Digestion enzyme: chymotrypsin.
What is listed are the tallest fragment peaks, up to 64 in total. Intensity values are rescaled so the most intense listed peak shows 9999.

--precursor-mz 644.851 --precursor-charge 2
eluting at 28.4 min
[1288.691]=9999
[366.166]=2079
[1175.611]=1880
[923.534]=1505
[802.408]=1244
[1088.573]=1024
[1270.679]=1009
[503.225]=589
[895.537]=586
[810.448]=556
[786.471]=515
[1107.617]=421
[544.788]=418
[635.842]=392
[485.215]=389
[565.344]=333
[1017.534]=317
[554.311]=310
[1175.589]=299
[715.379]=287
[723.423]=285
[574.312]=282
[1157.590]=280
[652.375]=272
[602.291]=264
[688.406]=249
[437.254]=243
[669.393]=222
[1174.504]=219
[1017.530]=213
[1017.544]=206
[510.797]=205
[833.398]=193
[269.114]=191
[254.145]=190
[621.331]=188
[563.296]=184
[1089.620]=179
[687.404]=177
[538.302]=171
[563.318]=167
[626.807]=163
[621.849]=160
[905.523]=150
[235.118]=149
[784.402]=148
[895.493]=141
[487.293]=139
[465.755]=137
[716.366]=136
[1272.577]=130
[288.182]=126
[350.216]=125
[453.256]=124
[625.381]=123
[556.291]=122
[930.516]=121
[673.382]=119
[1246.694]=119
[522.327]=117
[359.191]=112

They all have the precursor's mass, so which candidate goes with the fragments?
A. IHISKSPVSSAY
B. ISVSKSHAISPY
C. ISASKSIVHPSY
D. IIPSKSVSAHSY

Answer: C (ISASKSIVHPSY). Ion types: b and y; matched: 3 for A, 8 for B, 21 for C and 5 for D.

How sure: 0.99
Peaks accounted for:
y2 269.114
y3 366.166
y4 503.225
y5 602.291
y6 715.379
y7 802.408
y8 930.516
y8++ 465.755
y9 1017.534
y10 1088.573
y10++ 544.788
y11 1175.611
b4 359.191
b5 487.293
b6 574.312
b7 687.404
b8 786.471
b9 923.534
b10++ 510.797
b11 1107.617
b11++ 554.311
y4-H2O 485.215
y7-H2O 784.402
y11-H2O 1157.590
b3-H2O 254.145
b7-H2O 669.393
b9-H2O 905.523
b11-H2O 1089.620
a9 895.537
precursor-H2O++ 635.842
precursor 1288.691
int. HP 235.118
int. IVH 350.216
int. SIVH 437.254